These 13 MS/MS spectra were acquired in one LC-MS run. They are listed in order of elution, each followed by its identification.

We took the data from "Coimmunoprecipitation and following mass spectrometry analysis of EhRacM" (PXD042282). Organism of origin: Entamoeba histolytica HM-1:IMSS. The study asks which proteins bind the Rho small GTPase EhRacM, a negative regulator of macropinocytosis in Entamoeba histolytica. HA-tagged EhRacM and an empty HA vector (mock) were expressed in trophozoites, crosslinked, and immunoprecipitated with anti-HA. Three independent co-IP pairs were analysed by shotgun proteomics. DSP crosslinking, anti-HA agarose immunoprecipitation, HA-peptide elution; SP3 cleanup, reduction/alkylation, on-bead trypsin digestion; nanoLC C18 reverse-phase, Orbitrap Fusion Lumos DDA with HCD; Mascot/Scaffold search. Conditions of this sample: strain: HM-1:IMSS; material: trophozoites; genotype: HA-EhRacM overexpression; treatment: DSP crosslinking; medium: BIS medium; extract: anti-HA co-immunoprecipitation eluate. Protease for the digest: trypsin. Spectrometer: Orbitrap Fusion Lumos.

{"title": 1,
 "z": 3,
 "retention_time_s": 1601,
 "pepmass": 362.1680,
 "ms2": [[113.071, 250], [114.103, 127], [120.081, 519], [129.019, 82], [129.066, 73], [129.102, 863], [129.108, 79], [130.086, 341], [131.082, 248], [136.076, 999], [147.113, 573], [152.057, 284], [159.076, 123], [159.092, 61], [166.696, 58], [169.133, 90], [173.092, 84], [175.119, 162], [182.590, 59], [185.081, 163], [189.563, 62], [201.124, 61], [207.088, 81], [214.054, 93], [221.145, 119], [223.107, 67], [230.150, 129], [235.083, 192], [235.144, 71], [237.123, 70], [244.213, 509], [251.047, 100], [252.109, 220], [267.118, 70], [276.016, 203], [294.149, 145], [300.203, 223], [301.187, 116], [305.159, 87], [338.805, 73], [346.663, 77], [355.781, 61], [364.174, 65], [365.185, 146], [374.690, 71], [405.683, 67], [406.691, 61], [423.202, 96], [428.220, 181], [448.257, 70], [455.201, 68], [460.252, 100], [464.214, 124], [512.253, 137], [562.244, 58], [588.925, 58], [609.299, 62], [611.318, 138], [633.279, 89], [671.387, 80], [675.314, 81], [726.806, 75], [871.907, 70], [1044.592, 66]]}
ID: GTNHYFAM[+15.9949]K, confident
Formula: C48H69N13O14S; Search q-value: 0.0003; Protein match: non-specific serine/threonine protein kinase (EHI_044640, C4LT85)
Assignments: 120.08 is imm. F; 129.10 is y1-H2O; 130.09 is y1-NH3; 131.08 is a2; 136.08 is imm. Y; 147.11 is y1; 159.08 is b2; 230.15 is y2-CH4SO; 294.15 is y2; 301.19 is y3-CH4SO; 365.19 is y3; 374.69 is y6-CH4SO^2; 406.69 is y6^2; 448.26 is y4-CH4SO; 455.20 is y7-NH3^2; 512.25 is y4; 562.24 is int NHYF; 611.32 is y5-CH4SO; 675.31 is y5

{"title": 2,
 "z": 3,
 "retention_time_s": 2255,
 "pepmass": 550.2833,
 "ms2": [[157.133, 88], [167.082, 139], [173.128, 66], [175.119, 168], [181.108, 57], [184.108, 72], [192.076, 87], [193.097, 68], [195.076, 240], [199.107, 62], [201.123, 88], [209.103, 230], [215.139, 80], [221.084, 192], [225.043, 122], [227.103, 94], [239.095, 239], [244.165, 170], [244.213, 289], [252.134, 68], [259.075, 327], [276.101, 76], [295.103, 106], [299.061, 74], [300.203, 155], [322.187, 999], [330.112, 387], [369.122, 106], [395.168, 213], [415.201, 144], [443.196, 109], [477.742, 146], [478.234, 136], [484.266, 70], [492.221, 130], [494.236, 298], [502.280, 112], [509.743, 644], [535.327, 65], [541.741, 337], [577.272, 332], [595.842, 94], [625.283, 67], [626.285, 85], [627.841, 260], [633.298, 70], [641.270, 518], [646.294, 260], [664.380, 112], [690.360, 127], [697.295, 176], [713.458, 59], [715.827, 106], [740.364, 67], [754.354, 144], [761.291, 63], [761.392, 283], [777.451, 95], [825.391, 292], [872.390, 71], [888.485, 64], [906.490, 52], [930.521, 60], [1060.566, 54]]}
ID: AHGEPPGPELELM[+15.9949]KK, confident
Formula: C72H117N19O23S; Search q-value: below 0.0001
Assignments: 181.11 is a2; 209.10 is b2; 395.17 is b4; 492.22 is b5; 502.28 is y8^2; 535.33 is y4; 595.84 is y11-CH4SO^2; 627.84 is y11^2; 646.29 is b7; 713.46 is y6-CH4SO; 777.45 is y6; 872.39 is b9; 888.49 is y7-H2O; 906.49 is y7; 1060.57 is y9
Likely interfering peptide: QM[+15.9949]AIM[+15.9949]GDFR, 2+, precursor 550.75. Ions: 175.12 is y1; 276.10 is b2; 322.19 is y2; 494.24 is y4; 641.27 is y5; 754.35 is y6; 825.39 is y7

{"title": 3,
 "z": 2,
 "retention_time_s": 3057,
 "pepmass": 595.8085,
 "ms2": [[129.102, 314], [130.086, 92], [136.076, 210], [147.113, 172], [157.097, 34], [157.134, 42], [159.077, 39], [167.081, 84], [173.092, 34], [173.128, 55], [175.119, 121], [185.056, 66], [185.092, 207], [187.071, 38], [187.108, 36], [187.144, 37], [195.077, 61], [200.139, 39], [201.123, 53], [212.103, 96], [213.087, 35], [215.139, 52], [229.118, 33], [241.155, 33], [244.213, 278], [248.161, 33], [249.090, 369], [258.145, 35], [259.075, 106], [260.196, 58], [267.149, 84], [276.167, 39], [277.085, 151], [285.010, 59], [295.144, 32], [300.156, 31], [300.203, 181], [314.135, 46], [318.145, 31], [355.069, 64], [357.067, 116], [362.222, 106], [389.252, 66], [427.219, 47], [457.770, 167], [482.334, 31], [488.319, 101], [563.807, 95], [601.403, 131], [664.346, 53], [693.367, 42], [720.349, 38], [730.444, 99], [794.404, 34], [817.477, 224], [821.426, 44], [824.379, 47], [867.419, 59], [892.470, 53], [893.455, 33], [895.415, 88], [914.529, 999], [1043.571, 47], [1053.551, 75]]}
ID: M[+15.9949]EPSELVLTR, confident
Formula: C50H87N13O18S; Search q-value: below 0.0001; Protein match: acetyl-CoA carboxytransferase (EHI_082530, C4M6A4)
Assignments: 157.10 is int PS-CO; 167.08 is int PS-H2O; 175.12 is y1; 185.09 is int PS; 187.14 is int LT-CO; 213.09 is b2-CH4SO; 215.14 is int LT; 249.09 is a2; 259.08 is b2-H2O; 276.17 is y2; 277.09 is b2; 314.14 is int EPS; 389.25 is y3; 427.22 is int PSEL; 457.77 is y8^2; 488.32 is y4; 563.81 is precursor-CH4SO^2; 601.40 is y5; 730.44 is y6; 817.48 is y7; 914.53 is y8; 1043.57 is y9

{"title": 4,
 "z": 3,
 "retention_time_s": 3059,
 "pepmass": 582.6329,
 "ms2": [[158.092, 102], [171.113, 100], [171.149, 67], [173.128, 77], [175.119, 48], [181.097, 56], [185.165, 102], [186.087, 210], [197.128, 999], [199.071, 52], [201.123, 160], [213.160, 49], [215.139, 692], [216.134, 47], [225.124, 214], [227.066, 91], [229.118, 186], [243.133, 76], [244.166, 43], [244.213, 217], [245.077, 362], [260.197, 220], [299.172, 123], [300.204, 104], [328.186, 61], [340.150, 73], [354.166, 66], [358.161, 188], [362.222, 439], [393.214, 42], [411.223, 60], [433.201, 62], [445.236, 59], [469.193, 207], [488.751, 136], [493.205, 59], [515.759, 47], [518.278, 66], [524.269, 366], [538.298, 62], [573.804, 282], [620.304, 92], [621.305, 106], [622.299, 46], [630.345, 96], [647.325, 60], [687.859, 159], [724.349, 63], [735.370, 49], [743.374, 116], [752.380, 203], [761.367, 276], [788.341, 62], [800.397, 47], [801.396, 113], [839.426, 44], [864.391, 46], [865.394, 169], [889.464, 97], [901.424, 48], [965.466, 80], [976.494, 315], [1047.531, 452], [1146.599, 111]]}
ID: EIEDLVASKNEEELK, confident
Formula: C74H124N18O30; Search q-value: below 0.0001; Protein match: Phosphoglucomutase/phosphomannomutase family protein (EHI_185280, C4M3Z6)
Assignments: 171.11 is int VA; 185.17 is int LV-CO; 201.12 is int DL-CO; 213.16 is int LV; 215.14 is a2; 216.13 is int SK; 225.12 is b2-H2O; 227.07 is int ED-H2O; 229.12 is int DL; 243.13 is b2; 245.08 is int ED; 260.20 is y2; 328.19 is int DLV; 340.15 is int IED-H2O; 354.17 is b3-H2O; 358.16 is int IED; 445.24 is y7^2; 469.19 is b4-H2O; 488.75 is y8^2; 515.76 is y9-NH3^2; 518.28 is y4; 524.27 is y9^2; 573.80 is y10^2; 630.35 is y11^2; 647.33 is y5; 687.86 is y12^2; 743.37 is y13-H2O^2; 752.38 is y13^2; 761.37 is y6; 800.40 is b14^2; 889.46 is y7; 976.49 is y8; 1047.53 is y9; 1146.60 is y10

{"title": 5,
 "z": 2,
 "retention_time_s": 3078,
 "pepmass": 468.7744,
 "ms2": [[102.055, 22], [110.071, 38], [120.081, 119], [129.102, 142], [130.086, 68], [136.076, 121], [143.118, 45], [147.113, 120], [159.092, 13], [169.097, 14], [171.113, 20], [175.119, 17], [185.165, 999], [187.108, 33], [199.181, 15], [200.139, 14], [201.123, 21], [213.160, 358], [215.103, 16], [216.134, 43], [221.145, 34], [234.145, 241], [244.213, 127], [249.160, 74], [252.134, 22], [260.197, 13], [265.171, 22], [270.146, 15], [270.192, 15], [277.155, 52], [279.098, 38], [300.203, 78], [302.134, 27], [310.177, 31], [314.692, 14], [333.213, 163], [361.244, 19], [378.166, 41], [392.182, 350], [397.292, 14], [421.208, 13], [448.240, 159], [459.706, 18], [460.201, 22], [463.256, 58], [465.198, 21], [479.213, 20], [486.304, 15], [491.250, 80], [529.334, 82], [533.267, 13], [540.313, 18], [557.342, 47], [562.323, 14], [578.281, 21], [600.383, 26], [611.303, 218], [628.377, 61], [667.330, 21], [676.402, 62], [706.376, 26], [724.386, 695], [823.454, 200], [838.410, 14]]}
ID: IVLYDVSK, confident
Formula: C44H73N9O13; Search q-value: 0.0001; Protein match: WD domain containing protein (EHI_103410, A0A8U0WQ03)
Assignments: 129.10 is y1-H2O; 130.09 is y1-NH3; 136.08 is imm. Y; 147.11 is y1; 169.10 is int VS-H2O; 185.17 is a2; 187.11 is int VS; 213.16 is b2; 215.10 is int DV; 216.13 is y2-H2O; 234.15 is y2; 249.16 is int LY-CO; 277.16 is int LY; 279.10 is int YD; 302.13 is int DVS; 333.21 is y3; 378.17 is int YDV; 392.18 is int LYD; 448.24 is y4; 465.20 is int YDVS; 491.25 is int VLYD; 611.30 is y5; 706.38 is y6-H2O; 724.39 is y6; 823.45 is y7

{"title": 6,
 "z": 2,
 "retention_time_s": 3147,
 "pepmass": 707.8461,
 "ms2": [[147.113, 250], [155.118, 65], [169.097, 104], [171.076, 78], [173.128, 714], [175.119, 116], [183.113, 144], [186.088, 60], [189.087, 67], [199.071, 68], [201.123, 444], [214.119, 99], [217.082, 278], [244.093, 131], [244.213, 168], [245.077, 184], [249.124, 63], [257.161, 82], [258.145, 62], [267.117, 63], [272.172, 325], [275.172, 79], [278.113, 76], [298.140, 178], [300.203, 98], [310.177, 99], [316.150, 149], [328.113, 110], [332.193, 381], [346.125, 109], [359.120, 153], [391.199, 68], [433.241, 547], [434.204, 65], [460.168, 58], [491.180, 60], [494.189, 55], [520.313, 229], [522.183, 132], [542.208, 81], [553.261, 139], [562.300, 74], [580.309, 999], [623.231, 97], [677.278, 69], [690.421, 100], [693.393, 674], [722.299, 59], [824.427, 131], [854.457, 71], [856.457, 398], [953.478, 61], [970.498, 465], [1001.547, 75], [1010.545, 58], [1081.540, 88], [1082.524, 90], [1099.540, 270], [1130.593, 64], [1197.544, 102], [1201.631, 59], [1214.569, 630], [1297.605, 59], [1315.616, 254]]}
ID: VTDENYIFTGQK, confident
Formula: C63H95N15O22; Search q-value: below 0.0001; Protein match: V-type proton ATPase subunit a (EHI_074020, C4M2Z1)
Assignments: 147.11 is y1; 173.13 is a2; 183.11 is b2-H2O; 186.09 is int GQ; 189.09 is int TD-CO; 199.07 is int TD-H2O; 201.12 is b2; 217.08 is int TD; 244.09 is int EN; 245.08 is int DE; 249.12 is int FT; 257.16 is y2-H2O; 258.15 is y2-NH3; 275.17 is y2; 278.11 is int NY; 298.14 is b3-H2O; 316.15 is b3; 328.11 is int TDE-H2O; 332.19 is y3; 346.13 is int TDE; 359.12 is int DEN; 391.20 is int NYI; 433.24 is y4; 434.20 is int FTGQ; 460.17 is int TDEN; 522.18 is int DENY; 542.21 is b5-NH3; 562.30 is y5-H2O; 580.31 is y5; 693.39 is y6; 722.30 is b6; 856.46 is y7; 953.48 is y8-NH3; 970.50 is y8; 1081.54 is y9-H2O; 1082.52 is y9-NH3; 1099.54 is y9; 1197.54 is y10-NH3; 1214.57 is y10; 1297.61 is y11-H2O; 1315.62 is y11

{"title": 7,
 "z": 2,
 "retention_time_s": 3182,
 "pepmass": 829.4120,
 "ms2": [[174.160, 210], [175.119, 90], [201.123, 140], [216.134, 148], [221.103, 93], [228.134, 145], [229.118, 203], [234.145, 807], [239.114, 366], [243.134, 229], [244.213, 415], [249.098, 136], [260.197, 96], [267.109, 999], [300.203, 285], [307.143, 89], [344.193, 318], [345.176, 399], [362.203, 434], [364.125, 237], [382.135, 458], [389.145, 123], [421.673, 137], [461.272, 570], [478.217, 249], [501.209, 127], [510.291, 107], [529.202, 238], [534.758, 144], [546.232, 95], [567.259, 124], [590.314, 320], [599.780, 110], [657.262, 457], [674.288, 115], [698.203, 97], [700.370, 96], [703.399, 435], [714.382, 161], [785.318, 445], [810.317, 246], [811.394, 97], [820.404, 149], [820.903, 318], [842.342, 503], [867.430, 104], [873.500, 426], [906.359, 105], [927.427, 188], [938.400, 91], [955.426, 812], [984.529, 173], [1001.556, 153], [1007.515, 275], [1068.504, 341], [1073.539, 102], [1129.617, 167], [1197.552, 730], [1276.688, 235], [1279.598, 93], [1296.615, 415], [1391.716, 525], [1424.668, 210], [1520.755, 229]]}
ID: HEDFQQGILEVQSK, confident
Formula: C72H112N20O25; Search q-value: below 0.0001; Protein match: 26S protease regulatory subunit, putative (EHI_053020, C4M3C0)
Assignments: 201.12 is int EV-CO; 216.13 is y2-H2O; 228.13 is int VQ; 229.12 is int EV; 234.15 is y2; 239.11 is a2; 243.13 is int LE; 249.10 is b2-H2O; 267.11 is b2; 344.19 is y3-H2O; 345.18 is y3-NH3; 362.20 is y3; 364.13 is b3-H2O; 382.14 is b3; 421.67 is b7^2; 461.27 is y4; 478.22 is b8^2; 501.21 is a4; 529.20 is b4; 534.76 is b9^2; 590.31 is y5; 657.26 is b5; 703.40 is y6; 785.32 is b6; 820.40 is precursor-H2O^2; 820.90 is precursor-NH3^2; 842.34 is b7; 873.50 is y8; 927.43 is a8; 938.40 is b8-NH3; 955.43 is b8; 984.53 is y9-NH3; 1001.56 is y9; 1068.50 is b9; 1129.62 is y10; 1197.55 is b10; 1276.69 is y11; 1279.60 is b11-NH3; 1296.62 is b11; 1391.72 is y12; 1424.67 is b12; 1520.76 is y13

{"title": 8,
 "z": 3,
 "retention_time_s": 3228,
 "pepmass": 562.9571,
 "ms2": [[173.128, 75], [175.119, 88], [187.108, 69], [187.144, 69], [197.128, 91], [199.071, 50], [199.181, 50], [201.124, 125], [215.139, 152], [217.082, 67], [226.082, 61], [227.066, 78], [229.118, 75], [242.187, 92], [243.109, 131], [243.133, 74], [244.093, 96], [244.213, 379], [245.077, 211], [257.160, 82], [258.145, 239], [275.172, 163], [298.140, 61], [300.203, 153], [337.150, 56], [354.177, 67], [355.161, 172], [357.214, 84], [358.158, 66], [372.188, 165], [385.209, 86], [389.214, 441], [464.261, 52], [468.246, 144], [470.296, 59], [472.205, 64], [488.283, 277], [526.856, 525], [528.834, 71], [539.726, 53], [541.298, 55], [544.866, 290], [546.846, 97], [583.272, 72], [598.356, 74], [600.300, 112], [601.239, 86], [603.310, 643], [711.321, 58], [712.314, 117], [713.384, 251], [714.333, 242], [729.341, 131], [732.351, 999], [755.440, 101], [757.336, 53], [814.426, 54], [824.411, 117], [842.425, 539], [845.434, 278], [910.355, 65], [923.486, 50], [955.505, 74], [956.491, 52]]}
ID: IKDLQDEIEDVNQK, confident
Formula: C71H119N19O28; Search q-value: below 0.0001; Protein match: Myosin heavy chain (EHI_140720, C4M3P4)
Assignments: 201.12 is int DL-CO; 215.14 is int EI-CO; 217.08 is int DE-CO; 227.07 is int DE-H2O; 229.12 is int DL; 242.19 is b2; 243.11 is int NQ; 243.13 is int EI; 244.09 is int QD; 245.08 is int DE; 257.16 is y2-H2O; 258.15 is y2-NH3; 275.17 is y2; 357.21 is b3; 358.16 is int DEI; 372.19 is y3-NH3; 389.21 is y3; 470.30 is b4; 472.21 is int DLQD; 488.28 is y4; 598.36 is b5; 603.31 is y5; 713.38 is b6; 732.35 is y6; 814.43 is a7; 824.41 is b7-H2O; 842.43 is b7; 845.43 is y7; 955.51 is b8

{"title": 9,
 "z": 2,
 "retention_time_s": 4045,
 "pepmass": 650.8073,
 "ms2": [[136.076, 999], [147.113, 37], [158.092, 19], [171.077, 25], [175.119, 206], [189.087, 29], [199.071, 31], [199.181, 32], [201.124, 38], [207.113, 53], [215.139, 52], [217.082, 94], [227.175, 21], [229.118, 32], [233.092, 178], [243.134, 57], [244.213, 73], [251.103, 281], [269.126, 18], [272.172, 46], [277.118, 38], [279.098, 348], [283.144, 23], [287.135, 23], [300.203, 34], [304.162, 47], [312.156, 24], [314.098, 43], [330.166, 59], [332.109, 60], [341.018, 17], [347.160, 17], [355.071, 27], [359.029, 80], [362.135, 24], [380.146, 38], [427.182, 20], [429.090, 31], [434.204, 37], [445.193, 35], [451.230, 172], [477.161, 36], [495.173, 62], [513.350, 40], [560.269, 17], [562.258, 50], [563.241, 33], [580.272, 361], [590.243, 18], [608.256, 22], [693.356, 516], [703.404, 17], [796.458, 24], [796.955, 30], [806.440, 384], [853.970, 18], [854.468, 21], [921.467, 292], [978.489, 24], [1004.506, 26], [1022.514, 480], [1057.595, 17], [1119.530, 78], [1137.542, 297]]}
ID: YDTDLLEFER, confident
Formula: C58H85N13O21; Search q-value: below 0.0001; Protein match: START domain-containing protein (EHI_080260, C4M8Y1)
Assignments: 136.08 is imm. Y; 158.09 is y1-NH3; 175.12 is y1; 189.09 is int DT-CO; 199.07 is int DT-H2O; 199.18 is int LL-CO; 201.12 is int DL-CO; 215.14 is int LE-CO; 217.08 is int DT; 227.18 is int LL; 229.12 is int DL; 243.13 is int LE; 251.10 is a2; 277.12 is int EF; 279.10 is b2; 287.14 is y2-NH3; 304.16 is y2; 312.16 is int TDL-H2O; 314.10 is int DTD-H2O; 330.17 is int TDL; 332.11 is int DTD; 362.14 is b3-H2O; 380.15 is b3; 434.20 is y3-NH3; 445.19 is int DTDL; 451.23 is y3; 477.16 is b4-H2O; 495.17 is b4; 560.27 is y9-H2O^2; 562.26 is y4-H2O; 563.24 is y4-NH3; 580.27 is y4; 590.24 is b5-H2O; 608.26 is b5; 693.36 is y5; 806.44 is y6; 921.47 is y7; 1004.51 is y8-H2O; 1022.51 is y8; 1119.53 is y9-H2O; 1137.54 is y9

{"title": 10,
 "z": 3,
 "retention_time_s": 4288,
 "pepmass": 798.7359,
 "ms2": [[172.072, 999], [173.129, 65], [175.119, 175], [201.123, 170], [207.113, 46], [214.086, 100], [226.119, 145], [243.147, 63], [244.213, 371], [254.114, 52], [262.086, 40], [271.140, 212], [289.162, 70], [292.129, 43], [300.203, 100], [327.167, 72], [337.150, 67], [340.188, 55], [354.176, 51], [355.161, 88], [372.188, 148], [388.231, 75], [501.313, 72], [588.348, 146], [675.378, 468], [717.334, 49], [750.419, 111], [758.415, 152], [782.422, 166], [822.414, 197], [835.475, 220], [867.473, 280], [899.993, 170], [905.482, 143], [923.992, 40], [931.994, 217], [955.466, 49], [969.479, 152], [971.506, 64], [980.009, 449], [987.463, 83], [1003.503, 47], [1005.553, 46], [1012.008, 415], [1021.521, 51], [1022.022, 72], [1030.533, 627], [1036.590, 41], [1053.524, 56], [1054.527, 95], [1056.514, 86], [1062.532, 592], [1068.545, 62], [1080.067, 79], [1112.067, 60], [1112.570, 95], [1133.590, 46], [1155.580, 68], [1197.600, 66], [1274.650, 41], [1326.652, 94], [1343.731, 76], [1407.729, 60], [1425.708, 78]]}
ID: GNVTC[+57.0215]EGIRPIEVFM[+15.9949]SSIVNR, confident
Formula: C101H168N30O33S2; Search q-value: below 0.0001
Assignments: 172.07 is b2; 173.13 is int VT-CO; 175.12 is y1; 201.12 is int VT; 243.15 is a3; 254.11 is b3-NH3; 262.09 is int TC[+57.0215]; 271.14 is b3; 289.16 is y2; 340.19 is int PIE; 354.18 is b4-H2O; 355.16 is b4-NH3; 372.19 is b4; 388.23 is y3; 501.31 is y4; 588.35 is y5; 675.38 is y6; 750.42 is y13-CH4SO^2; 758.42 is y7-CH4SO; 782.42 is y13^2; 822.41 is y7; 835.48 is y15-CH4SO^2; 867.47 is y15^2; 899.99 is y16-CH4SO^2; 905.48 is y8-CH4SO; 931.99 is y16^2; 969.48 is y8; 980.01 is y17-CH4SO^2; 987.46 is b9; 1003.50 is y17-NH3^2; 1012.01 is y17^2; 1030.53 is y18-CH4SO^2; 1053.52 is b19^2; 1062.53 is y18^2; 1068.55 is y9; 1080.07 is y19-CH4SO^2; 1112.07 is y19^2; 1112.57 is y19^2 isotope; 1133.59 is y10-CH4SO; 1197.60 is b11; 1326.65 is b12; 1343.73 is y12-CH4SO; 1407.73 is y12; 1425.71 is b13

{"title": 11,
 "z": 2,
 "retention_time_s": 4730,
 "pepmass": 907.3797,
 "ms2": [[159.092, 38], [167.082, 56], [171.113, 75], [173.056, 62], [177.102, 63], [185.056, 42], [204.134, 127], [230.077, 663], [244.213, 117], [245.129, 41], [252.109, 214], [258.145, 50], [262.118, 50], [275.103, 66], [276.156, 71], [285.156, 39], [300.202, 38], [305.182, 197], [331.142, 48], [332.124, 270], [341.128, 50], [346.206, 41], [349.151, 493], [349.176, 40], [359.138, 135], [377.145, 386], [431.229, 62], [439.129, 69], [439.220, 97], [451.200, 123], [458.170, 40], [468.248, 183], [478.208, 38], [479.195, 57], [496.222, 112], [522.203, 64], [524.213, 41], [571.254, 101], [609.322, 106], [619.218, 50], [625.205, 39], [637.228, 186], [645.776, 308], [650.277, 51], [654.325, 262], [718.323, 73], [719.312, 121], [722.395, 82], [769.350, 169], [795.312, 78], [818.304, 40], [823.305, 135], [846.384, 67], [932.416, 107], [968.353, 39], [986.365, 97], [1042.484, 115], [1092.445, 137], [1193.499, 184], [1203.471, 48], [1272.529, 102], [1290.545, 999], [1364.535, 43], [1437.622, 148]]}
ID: DGGFFPTC[+57.0215]YDWYTGK, confident
Formula: C85H108N18O25S; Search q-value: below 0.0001; Protein match: GH15-like domain-containing protein (EHI_044370, C4M784)
Assignments: 159.09 is imm. W; 173.06 is b2; 204.13 is y2; 230.08 is b3; 245.13 is int FP; 262.12 is int GGF; 305.18 is y3; 349.15 is a4; 359.14 is b4-H2O; 377.15 is b4; 439.13 is int C[+57.0215]YD; 451.20 is int WYT; 468.25 is y4; 496.22 is a5; 522.20 is int PTC[+57.0215]Y; 524.21 is b5; 625.21 is int C[+57.0215]YDW; 637.23 is int PTC[+57.0215]YD; 645.78 is y10^2; 654.33 is y5; 719.31 is y11^2; 769.35 is y6; 823.31 is int PTC[+57.0215]YDW; 932.42 is y7; 1092.45 is y8; 1193.50 is y9; 1272.53 is y10-H2O; 1290.55 is y10; 1437.62 is y11

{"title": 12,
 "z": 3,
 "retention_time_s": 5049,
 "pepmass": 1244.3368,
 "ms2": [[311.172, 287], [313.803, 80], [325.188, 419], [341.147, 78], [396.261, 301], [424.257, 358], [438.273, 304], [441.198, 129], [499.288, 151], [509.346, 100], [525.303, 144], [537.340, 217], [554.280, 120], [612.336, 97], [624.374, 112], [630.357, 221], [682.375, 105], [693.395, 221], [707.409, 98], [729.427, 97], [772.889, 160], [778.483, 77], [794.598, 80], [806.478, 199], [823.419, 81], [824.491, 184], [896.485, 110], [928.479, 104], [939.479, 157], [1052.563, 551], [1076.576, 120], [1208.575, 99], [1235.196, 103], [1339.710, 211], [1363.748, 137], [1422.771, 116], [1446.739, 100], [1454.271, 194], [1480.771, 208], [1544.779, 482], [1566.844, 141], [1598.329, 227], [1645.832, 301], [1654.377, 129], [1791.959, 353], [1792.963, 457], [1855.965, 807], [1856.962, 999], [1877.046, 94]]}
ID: VPNIISSIPEVDLKQEIPITPNEQSM[+15.9949]IVLENVR, probable
Formula: C164H276N42O54S; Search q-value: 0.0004; Protein match: BAR/SH3 domain containing protein (EHI_091530, C4M9E1)
Assignments: 311.17 is b3; 325.19 is int PNI; 341.15 is int PNE; 396.26 is a4; 424.26 is b4; 438.27 is int PNII; 441.20 is int PEVD; 499.29 is int LKQE; 509.35 is a5; 525.30 is int PNIIS; 537.34 is b5; 554.28 is int PEVDL; 612.34 is int PNIISS; 624.37 is b6; 630.36 is y5; 682.38 is int PEVDLK; 693.40 is b7-H2O; 729.43 is y6; 772.89 is y13^2; 806.48 is b8-H2O; 823.42 is y14^2; 824.49 is b8; 896.49 is y16-CH4SO^2; 928.48 is y16^2; 1076.58 is y9; 1454.27 is y25^2; 1480.77 is y13-CH4SO; 1544.78 is y13; 1645.83 is y14; 1654.38 is y29^2; 1791.96 is y16-CH4SO; 1792.96 is y16-CH4SO isotope; 1855.97 is y16; 1856.96 is y16 isotope

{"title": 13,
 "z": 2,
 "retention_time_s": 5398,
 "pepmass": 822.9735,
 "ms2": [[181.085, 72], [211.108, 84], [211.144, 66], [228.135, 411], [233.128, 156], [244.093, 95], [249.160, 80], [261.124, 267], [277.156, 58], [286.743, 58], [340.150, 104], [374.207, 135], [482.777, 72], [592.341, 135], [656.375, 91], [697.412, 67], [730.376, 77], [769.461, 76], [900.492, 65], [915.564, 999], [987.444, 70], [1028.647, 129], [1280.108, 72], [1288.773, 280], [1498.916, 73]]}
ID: INEPYIPLINAFLK, probable
Formula: C80H125N17O20; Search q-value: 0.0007; Protein match: Ras guanine nucleotide exchange factor, putative (EHI_131260, C4LXJ2)
Assignments: 211.11 is b2-NH3; 211.14 is int IP; 228.14 is b2; 233.13 is int PY-CO; 244.09 is int NE; 249.16 is int YI-CO; 261.12 is int PY; 277.16 is int YI; 340.15 is b3-NH3; 374.21 is int PYI; 592.34 is y5; 656.38 is int PLINAF; 730.38 is b6; 915.56 is y8; 1028.65 is y9; 1288.77 is y11